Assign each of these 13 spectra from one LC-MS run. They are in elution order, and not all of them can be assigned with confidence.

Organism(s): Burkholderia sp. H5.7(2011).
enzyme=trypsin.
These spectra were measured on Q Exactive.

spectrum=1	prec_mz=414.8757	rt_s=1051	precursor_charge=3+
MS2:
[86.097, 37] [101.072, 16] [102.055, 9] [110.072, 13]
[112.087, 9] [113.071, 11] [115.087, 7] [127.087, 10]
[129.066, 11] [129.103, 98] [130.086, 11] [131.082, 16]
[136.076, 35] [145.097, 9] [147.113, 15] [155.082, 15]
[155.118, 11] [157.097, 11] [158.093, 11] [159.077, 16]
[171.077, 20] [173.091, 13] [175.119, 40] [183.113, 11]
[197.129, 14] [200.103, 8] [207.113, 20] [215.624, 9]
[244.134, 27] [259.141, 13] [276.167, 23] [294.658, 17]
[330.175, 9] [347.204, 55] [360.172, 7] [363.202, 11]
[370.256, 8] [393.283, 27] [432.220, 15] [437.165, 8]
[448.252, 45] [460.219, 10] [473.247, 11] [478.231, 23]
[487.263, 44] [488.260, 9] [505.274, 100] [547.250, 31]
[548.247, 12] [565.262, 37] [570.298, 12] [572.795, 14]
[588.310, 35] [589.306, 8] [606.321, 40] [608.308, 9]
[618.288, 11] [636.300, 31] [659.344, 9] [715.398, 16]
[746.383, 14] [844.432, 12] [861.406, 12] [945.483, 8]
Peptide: KAYDSATGTATR selected as M+1
Confidence: 99%
Also possible: none
Mods: none; Theoretical neutral mass: 1240.6048 Da; Cleavages seen: 9 of 11
Annotation:
* 112.087 = imm. R-NH3
* 131.082 = internal-SA-CO
* 136.076 = imm. Y
* 145.097 = internal-AT-CO
* 155.082 = internal-AT-H2O
* 158.093 = y1-NH3
* 159.077 = internal-SA
* 173.091 = internal-AT
* 175.119 = y1
* 183.113 = b2-NH3
* 215.624 = y4-H2O²⁺
* 244.134 = y5-H2O²⁺
* 259.141 = y2-NH3
* 276.167 = y2
* 294.658 = y6-H2O²⁺
* 330.175 = y3-NH3
* 347.204 = y3
* 360.172 = b7-H2O²⁺
* 363.202 = b3
* 437.165 = internal-AYDS
* 448.252 = y4
* 460.219 = b4-H2O
* 478.231 = b4
* 487.263 = y5-H2O
* 505.274 = y5
* 547.250 = b5-H2O
* 565.262 = b5
* 588.310 = y6-H2O
* 606.321 = y6
* 608.308 = a6
* 618.288 = b6-H2O
* 636.300 = b6
* 659.344 = y7-H2O
* 746.383 = y8-H2O
* 861.406 = y9-H2O

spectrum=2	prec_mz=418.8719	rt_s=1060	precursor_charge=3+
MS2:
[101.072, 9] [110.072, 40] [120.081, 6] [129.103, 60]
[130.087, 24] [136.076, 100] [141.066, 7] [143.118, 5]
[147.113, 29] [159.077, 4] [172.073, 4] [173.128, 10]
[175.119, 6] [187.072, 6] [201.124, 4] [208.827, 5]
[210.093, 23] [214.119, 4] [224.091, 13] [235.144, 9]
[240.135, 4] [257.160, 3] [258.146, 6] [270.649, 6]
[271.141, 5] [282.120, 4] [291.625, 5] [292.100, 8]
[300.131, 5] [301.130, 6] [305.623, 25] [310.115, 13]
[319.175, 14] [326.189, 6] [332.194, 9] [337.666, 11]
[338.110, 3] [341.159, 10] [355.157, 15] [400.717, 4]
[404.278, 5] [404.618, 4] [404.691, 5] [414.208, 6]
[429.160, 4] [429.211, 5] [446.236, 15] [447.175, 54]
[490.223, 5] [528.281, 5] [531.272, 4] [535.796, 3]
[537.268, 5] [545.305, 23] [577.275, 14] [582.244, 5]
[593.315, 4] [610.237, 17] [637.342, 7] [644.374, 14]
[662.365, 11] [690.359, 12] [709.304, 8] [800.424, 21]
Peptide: HGDHYVVNGQK selected as M+1
Confidence: 99%
Also possible: none
Mods: none; Theoretical neutral mass: 1252.5949 Da; Cleavages seen: 8 of 10
Annotation:
* 101.072 = imm. Q
* 110.072 = imm. H
* 129.103 = y1-H2O
* 130.087 = y1-NH3
* 136.076 = imm. Y
* 147.113 = y1
* 172.073 = internal-NG
* 214.119 = internal-VN
* 224.091 = b4²⁺
* 257.160 = y2-H2O
* 258.146 = y2-NH3
* 271.141 = internal-VNG
* 282.120 = a3
* 300.131 = internal-NGQ
* 301.130 = internal-HY
* 305.623 = b5²⁺
* 310.115 = b3
* 332.194 = y3
* 355.157 = b6²⁺
* 404.691 = b7²⁺
* 429.160 = b4-H2O
* 429.211 = y4-NH3
* 446.236 = y4
* 447.175 = b4
* 490.223 = b9²⁺
* 528.281 = y5-NH3
* 545.305 = y5
* 582.244 = a5
* 610.237 = b5
* 644.374 = y6
* 709.304 = b6

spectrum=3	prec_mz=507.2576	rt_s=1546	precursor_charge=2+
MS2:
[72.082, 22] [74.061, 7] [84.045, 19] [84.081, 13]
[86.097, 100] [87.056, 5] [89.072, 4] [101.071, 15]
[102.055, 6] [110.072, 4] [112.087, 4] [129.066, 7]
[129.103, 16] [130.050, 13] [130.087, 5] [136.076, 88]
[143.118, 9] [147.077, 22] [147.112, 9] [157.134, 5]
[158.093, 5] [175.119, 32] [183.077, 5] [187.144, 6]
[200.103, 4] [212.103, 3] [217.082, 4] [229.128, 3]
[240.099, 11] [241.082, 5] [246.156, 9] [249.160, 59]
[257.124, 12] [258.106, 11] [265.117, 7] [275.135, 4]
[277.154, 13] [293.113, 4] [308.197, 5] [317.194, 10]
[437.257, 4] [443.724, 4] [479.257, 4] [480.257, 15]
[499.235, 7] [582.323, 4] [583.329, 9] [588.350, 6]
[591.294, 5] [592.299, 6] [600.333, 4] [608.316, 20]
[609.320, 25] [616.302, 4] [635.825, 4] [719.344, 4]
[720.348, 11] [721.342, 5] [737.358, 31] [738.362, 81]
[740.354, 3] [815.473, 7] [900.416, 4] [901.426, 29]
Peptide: not identified

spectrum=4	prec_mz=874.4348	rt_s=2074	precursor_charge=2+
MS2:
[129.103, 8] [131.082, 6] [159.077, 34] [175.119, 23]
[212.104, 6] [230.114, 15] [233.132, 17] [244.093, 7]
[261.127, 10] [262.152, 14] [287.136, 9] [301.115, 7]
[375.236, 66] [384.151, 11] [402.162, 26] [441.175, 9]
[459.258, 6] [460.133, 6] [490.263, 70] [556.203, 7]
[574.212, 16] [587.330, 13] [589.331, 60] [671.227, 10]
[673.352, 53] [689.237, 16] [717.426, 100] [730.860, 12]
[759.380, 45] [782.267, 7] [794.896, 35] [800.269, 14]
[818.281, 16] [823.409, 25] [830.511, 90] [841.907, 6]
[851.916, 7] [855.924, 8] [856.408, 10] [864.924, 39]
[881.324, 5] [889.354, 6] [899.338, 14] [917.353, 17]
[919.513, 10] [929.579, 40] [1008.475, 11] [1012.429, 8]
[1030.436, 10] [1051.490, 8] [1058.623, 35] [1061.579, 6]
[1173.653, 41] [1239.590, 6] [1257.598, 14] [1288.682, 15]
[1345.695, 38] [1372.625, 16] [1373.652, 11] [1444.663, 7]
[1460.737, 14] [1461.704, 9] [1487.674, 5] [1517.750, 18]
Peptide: TGAGDGDDEVIKVDLSR selected as M+1
Confidence: 99%
Also possible: none
Mods: none; Theoretical neutral mass: 1745.8432 Da; Cleavages seen: 16 of 16
Annotation:
* 131.082 = a2
* 159.077 = b2
* 175.119 = y1
* 212.104 = b3-H2O
* 230.114 = b3
* 244.093 = internal-AGD
* 262.152 = y2
* 287.136 = b4
* 301.115 = internal-GAGD
* 375.236 = y3
* 384.151 = b5-H2O
* 402.162 = b5
* 441.175 = b6-H2O
* 490.263 = y4
* 556.203 = b7-H2O
* 574.212 = b7
* 587.330 = y10²⁺
* 589.331 = y5
* 671.227 = b8-H2O
* 673.352 = y12²⁺
* 689.237 = b8
* 717.426 = y6
* 730.860 = y13²⁺
* 759.380 = y14²⁺
* 794.896 = y15²⁺
* 800.269 = b9-H2O
* 818.281 = b9
* 823.409 = y16²⁺
* 830.511 = y7
* 864.924 = p-H2O²⁺
* 889.354 = a10
* 899.338 = b10-H2O
* 917.353 = b10
* 929.579 = y8
* 1012.429 = b11-H2O
* 1030.436 = b11
* 1058.623 = y9
* 1173.653 = y10
* 1239.590 = b13-H2O
* 1257.598 = b13
* 1288.682 = y11
* 1345.695 = y12
* 1372.625 = b14
* 1460.737 = y13
* 1517.750 = y14

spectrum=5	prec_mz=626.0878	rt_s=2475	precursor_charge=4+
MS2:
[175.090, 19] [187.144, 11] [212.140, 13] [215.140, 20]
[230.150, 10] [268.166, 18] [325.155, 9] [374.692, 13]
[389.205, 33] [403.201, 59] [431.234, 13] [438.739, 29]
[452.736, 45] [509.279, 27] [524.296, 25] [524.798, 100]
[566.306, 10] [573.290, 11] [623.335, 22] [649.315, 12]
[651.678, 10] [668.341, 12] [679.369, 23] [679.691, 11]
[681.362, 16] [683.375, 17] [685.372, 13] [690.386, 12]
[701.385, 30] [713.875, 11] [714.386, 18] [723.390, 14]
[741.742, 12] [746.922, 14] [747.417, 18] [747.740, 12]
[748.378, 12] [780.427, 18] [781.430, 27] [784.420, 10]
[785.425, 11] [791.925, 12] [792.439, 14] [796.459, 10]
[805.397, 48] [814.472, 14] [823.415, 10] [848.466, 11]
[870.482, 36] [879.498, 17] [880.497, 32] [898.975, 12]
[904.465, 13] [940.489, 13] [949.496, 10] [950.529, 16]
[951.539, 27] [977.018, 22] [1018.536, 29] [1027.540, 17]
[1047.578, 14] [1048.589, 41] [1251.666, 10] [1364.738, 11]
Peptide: GVGPNKDHVLLDLSHIGAETIM[Carbamidomethyl]K
Confidence: 30%
Also possible: GVGPNKDHVLLDLSHIGAE[Carbamidomethyl]TIMK, 5%
Annotation, assuming the first:
* 403.201 = b8²⁺
* 431.234 = y3-NH3
* 452.736 = b9²⁺
* 509.279 = b10²⁺
* 623.335 = b12²⁺
* 651.678 = b19³⁺
* 668.341 = b7
* 685.372 = b20³⁺
* 714.386 = b14-H2O²⁺
* 723.390 = b14²⁺
* 791.925 = b15²⁺
* 805.397 = b8
* 848.466 = b16²⁺
* 904.465 = b9
* 977.018 = b19²⁺
* 1018.536 = b20-H2O²⁺
* 1027.540 = b20²⁺

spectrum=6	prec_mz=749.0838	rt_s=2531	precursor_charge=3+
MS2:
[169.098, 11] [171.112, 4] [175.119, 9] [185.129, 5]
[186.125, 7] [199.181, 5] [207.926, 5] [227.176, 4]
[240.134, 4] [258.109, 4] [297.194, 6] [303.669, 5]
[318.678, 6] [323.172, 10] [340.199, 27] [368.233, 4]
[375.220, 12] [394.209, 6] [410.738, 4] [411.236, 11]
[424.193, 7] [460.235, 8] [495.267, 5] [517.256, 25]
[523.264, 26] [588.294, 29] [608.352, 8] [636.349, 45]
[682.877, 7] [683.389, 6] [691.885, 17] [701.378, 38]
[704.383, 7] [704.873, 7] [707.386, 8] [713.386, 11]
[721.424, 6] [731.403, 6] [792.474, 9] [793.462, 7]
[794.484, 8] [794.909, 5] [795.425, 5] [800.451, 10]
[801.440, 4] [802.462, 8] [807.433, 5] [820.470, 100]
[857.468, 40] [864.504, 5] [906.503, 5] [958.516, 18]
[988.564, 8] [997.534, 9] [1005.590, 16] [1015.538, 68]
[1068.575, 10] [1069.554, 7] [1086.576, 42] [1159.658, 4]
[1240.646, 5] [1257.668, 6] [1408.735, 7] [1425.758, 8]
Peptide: HGASAVLLAPAK[Carbamyl]AGTGVIAGGPMR
Confidence: 90%
Also possible: none
Mods: carbamylation on K12; Theoretical neutral mass: 2244.2161 Da; Precursor mass error: +6.0 ppm; Cleavages seen: 16 of 23
Annotation:
* 169.098 = internal-AP
* 171.112 = internal-AV
* 175.119 = y1
* 185.129 = internal-LA
* 199.181 = internal-LL-CO
* 227.176 = internal-LL
* 240.134 = internal-APA
* 318.678 = b7²⁺
* 340.199 = internal-PAK[Carbamyl]
* 375.220 = b8²⁺
* 410.738 = b9²⁺
* 411.236 = internal-APAK[Carbamyl]
* 424.193 = b5
* 460.235 = y4
* 495.267 = a6
* 517.256 = y5
* 523.264 = b6
* 588.294 = y6
* 608.352 = a7
* 636.349 = b7
* 701.378 = y7
* 704.383 = y15-H2O²⁺
* 704.873 = y15-NH3²⁺
* 713.386 = y15²⁺
* 792.474 = a9
* 800.451 = y8
* 802.462 = b9-H2O
* 820.470 = b9
* 857.468 = y9
* 958.516 = y10
* 988.564 = b11
* 997.534 = y11-H2O
* 1015.538 = y11
* 1069.554 = y12-NH3
* 1086.576 = y12
* 1159.658 = b12
* 1240.646 = y13-NH3
* 1257.668 = y13
* 1408.735 = y15-NH3
* 1425.758 = y15

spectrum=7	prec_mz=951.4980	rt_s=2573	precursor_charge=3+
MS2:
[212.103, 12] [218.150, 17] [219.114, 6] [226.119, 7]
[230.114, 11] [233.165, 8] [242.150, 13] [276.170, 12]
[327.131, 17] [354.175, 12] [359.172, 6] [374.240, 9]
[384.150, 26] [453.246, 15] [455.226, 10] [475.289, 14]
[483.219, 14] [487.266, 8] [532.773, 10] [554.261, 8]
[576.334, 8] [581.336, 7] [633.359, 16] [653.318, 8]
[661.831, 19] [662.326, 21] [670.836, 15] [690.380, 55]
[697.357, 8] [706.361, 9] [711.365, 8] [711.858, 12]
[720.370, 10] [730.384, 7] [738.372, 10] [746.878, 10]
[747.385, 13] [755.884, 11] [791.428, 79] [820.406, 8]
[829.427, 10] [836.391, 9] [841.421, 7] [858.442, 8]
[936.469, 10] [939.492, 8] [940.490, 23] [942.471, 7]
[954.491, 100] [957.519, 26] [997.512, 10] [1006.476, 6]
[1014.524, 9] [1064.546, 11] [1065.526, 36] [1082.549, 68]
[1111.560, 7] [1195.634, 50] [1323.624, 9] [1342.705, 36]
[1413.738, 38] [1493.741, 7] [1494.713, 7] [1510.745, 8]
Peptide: QAFK[Carbamyl]PQTLGPNDVAFLQYTGGTTGVAK
Confidence: 50%
Also possible: none
Annotation:
* 212.103 = internal-PN
* 218.150 = y2
* 219.114 = internal-AF
* 226.119 = internal-PQ
* 230.114 = internal-QT
* 242.150 = internal-LQ
* 327.131 = internal-PND
* 374.240 = y4
* 384.150 = internal-GPND
* 475.289 = y5
* 487.266 = internal-AFK[Carbamyl]P
* 532.773 = y11-H2O²⁺
* 576.334 = y6
* 633.359 = y7
* 661.831 = b12-H2O²⁺
* 662.326 = b12-NH3²⁺
* 670.836 = b12²⁺
* 690.380 = y8
* 711.365 = b13-H2O²⁺
* 711.858 = b13-NH3²⁺
* 720.370 = b13²⁺
* 746.878 = b14-H2O²⁺
* 747.385 = b14-H2O²⁺+i
* 755.884 = b14²⁺
* 791.428 = y9
* 829.427 = b15²⁺
* 936.469 = y10-H2O
* 940.490 = b8-NH3
* 954.491 = y10
* 957.519 = b8
* 997.512 = b9-NH3
* 1064.546 = y11-H2O
* 1065.526 = y11-NH3
* 1082.549 = y11
* 1195.634 = y12
* 1323.624 = b12-NH3
* 1342.705 = y13
* 1413.738 = y14
* 1493.741 = b14-NH3

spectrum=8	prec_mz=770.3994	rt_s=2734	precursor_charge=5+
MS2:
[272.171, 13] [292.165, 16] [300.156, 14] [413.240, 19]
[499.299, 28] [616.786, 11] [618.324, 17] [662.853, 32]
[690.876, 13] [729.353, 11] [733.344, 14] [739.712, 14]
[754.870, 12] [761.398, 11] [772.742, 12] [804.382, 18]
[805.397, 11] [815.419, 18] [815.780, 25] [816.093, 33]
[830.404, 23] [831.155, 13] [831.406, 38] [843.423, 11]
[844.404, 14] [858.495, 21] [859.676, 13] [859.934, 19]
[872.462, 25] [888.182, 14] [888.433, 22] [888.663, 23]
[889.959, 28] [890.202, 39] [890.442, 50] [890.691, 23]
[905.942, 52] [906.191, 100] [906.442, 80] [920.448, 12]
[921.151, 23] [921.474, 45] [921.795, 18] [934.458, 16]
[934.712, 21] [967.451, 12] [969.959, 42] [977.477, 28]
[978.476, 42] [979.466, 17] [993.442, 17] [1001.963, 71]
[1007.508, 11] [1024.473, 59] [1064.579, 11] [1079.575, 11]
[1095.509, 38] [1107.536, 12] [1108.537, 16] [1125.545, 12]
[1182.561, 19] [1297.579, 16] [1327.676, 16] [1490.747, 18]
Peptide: LLADIDAGRLPAVTFYKPQGNLNM[Oxidation]HAGYADIASGDR selected as M+1
Confidence: 80%
Also possible: LLADIDAGRLPAVTFYKP[Oxidation]QGNLNMHAGYADIASGDR selected as M+1, 5%
Annotation, assuming the first:
* 413.240 = b4
* 616.786 = y12²⁺
* 618.324 = y6
* 733.344 = y7
* 804.382 = y8
* 872.462 = b24³⁺
* 967.451 = y9
* 969.959 = y19-CH4SO²⁺
* 993.442 = y19-NH3²⁺
* 1001.963 = y19²⁺
* 1024.473 = y10
* 1095.509 = y11

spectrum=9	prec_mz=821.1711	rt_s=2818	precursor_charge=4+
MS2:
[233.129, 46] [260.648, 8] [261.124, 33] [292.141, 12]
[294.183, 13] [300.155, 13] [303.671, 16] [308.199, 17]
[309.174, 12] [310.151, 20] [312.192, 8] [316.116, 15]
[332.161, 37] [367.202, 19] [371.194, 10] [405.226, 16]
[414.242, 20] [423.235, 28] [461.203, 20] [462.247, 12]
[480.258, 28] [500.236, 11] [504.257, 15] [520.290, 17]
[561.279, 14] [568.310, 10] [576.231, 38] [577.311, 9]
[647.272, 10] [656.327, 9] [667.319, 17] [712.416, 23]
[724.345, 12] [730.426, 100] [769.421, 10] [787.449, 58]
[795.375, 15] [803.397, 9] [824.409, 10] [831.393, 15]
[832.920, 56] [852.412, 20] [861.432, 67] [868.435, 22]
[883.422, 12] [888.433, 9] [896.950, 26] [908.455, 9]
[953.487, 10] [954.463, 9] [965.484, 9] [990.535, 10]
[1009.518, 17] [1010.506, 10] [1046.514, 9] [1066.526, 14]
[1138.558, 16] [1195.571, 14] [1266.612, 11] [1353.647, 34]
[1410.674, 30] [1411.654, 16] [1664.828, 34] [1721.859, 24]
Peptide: none found

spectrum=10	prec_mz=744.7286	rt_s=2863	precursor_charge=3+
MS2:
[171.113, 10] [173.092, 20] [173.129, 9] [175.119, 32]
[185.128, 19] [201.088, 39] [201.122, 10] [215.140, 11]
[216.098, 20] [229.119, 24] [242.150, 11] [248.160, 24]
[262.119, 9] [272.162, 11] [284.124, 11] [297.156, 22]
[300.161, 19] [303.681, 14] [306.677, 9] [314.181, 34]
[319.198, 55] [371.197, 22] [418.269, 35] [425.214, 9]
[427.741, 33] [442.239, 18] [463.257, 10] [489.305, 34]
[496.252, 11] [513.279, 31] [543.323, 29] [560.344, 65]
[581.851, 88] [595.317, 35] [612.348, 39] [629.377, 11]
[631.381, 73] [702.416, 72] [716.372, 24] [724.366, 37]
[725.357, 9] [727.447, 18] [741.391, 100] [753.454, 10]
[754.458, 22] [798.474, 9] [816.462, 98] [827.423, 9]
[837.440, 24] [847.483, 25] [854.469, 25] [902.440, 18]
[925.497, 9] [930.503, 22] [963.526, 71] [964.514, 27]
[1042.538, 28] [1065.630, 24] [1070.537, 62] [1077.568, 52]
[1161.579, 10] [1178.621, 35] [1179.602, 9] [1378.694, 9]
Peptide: AAK[Carbamyl]QAVEIAETNFNAAAAVATK
Confidence: 70%
Also possible: [Carbamyl]-AAKQAVEIAETNFNAAAAVATK, 20%
Annotation, assuming the first:
* 171.113 = internal-AV
* 173.092 = internal-AT
* 185.128 = internal-IA
* 201.088 = internal-AE
* 201.122 = y4-NH3²⁺
* 216.098 = internal-TN
* 229.119 = internal-VE
* 242.150 = internal-AAV
* 248.160 = y2
* 262.119 = internal-NF
* 272.162 = y6-NH3²⁺
* 297.156 = b3-NH3
* 306.677 = b6²⁺
* 314.181 = b3
* 319.198 = y3
* 371.197 = b7²⁺
* 418.269 = y4
* 425.214 = b4-NH3
* 427.741 = b8²⁺
* 442.239 = b4
* 463.257 = b9²⁺
* 489.305 = y5
* 496.252 = b5-NH3
* 513.279 = b5
* 543.323 = y6-NH3
* 560.344 = y6
* 595.317 = b6-NH3
* 612.348 = b6
* 631.381 = y7
* 702.416 = y8
* 724.366 = b7-NH3
* 741.391 = b7
* 816.462 = y9
* 837.440 = b8-NH3
* 854.469 = b8
* 925.497 = b9
* 963.526 = y10
* 1077.568 = y11
* 1161.579 = y12-NH3
* 1178.621 = y12
* 1378.694 = y14

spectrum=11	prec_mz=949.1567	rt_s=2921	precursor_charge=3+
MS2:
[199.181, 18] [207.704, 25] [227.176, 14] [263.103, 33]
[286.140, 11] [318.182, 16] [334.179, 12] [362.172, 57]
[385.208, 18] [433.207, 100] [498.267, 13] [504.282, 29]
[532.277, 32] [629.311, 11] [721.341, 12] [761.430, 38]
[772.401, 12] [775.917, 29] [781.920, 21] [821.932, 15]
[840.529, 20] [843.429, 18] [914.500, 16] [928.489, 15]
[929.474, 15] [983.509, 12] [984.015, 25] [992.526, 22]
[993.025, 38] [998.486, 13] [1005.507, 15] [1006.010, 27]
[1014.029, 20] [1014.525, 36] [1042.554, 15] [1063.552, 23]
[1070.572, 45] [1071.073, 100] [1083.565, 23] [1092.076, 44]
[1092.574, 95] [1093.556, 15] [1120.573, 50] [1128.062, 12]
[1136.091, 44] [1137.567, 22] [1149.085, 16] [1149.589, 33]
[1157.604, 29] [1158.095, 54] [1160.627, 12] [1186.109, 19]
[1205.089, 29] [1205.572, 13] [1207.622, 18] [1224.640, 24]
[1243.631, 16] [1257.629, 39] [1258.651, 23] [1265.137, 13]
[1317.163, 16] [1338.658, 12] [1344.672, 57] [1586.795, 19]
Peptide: no peptide assigned

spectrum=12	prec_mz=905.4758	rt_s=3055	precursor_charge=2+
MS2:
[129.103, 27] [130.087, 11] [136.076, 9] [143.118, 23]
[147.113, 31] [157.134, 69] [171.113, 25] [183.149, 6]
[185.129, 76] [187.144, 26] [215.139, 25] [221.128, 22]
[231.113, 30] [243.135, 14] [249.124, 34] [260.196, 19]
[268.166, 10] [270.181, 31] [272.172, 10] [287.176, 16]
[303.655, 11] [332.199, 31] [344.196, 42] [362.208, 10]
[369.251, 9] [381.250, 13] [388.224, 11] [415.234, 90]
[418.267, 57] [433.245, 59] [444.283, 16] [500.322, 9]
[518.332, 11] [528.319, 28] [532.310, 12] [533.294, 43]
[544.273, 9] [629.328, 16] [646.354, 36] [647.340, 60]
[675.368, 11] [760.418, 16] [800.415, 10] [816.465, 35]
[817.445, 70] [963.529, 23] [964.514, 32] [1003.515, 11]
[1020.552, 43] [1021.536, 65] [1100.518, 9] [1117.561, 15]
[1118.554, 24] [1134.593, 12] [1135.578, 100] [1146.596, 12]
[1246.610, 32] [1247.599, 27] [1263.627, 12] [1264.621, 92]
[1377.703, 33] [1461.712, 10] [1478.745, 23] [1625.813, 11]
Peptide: AIFTLENGFGINN[Deamidated]GTLK
Confidence: 80%
Also possible: AIFTLENGFGIN[Deamidated]NGTLK, 5%
Annotation, assuming the first:
* 129.103 = y1-H2O
* 130.087 = y1-NH3
* 143.118 = internal-GI-CO
* 147.113 = y1
* 157.134 = a2
* 171.113 = internal-GI
* 185.129 = b2
* 187.144 = internal-TL-CO
* 215.139 = internal-TL
* 221.128 = internal-FT-CO
* 231.113 = internal-FT-H2O
* 243.135 = internal-LE
* 249.124 = internal-FT
* 260.196 = y2
* 332.199 = b3
* 344.196 = internal-IFT-H2O
* 362.208 = internal-IFT
* 415.234 = b4-H2O
* 418.267 = y4
* 433.245 = b4
* 528.319 = b5-H2O
* 533.294 = y5
* 629.328 = y6-H2O
* 647.340 = y6
* 675.368 = b6
* 760.418 = y7
* 800.415 = y8-NH3
* 817.445 = y8
* 964.514 = y9
* 1003.515 = y10-H2O
* 1021.536 = y10
* 1117.561 = y11-H2O
* 1118.554 = y11-NH3
* 1135.578 = y11
* 1146.596 = b11-NH3
* 1246.610 = y12-H2O
* 1247.599 = y12-NH3
* 1264.621 = y12
* 1377.703 = y13
* 1461.712 = y14-NH3
* 1478.745 = y14
* 1625.813 = y15

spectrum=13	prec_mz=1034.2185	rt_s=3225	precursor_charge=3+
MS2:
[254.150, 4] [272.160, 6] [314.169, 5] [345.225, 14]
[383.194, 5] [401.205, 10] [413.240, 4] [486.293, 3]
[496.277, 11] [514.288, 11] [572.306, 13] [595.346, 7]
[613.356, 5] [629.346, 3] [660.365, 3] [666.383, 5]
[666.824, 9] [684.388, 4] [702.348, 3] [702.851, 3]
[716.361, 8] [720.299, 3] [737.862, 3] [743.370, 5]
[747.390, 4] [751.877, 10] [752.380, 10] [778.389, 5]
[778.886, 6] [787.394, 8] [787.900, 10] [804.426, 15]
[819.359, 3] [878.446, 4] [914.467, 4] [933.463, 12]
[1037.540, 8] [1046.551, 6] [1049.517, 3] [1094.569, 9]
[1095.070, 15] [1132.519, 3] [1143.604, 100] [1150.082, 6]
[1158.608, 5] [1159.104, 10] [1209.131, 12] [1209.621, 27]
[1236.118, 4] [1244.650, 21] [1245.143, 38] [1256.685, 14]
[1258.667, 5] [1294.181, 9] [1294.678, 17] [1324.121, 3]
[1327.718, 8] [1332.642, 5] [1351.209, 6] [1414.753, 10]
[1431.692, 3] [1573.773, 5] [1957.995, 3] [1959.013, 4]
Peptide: TVAELVATQNPADVAALSALPLEGSTVDAVR and a sodium ion in place of a proton (+21.982 Da), position not fixed by the fragments
Confidence: 90%
Also possible: none
Protein: Elongation factor Ts (tsf, A0A0J5WH63); Position in protein: 95-125
Annotation:
* 254.150 = b3-H2O
* 272.160 = b3
* 314.169 = internal-AEL
* 345.225 = y3
* 383.194 = b4-H2O
* 401.205 = b4
* 413.240 = internal-VAEL
* 486.293 = a5
* 496.277 = b5-H2O
* 514.288 = b5
* 572.306 = y11²⁺
* 595.346 = b6-H2O
* 613.356 = b6
* 660.365 = y6
* 666.383 = b7-H2O
* 684.388 = b7
* 747.390 = y7
* 787.394 = y8-NH3
* 804.426 = y8
* 933.463 = y9
* 1037.540 = y21²⁺
* 1046.551 = y10
* 1094.569 = y22²⁺
* 1095.070 = y22²⁺+i
* 1143.604 = y11
* 1150.082 = y23-NH3²⁺
* 1158.608 = y23²⁺
* 1159.104 = y23²⁺+i
* 1209.131 = y24²⁺
* 1236.118 = y25-NH3²⁺
* 1244.650 = y25²⁺
* 1245.143 = y25²⁺+i
* 1256.685 = y12
* 1294.181 = y26²⁺
* 1294.678 = y26²⁺+i
* 1327.718 = y13
* 1332.642 = b13
* 1414.753 = y14
* 1431.692 = b14
* 1573.773 = b16
* 1957.995 = b20
* 1959.013 = y20-H2O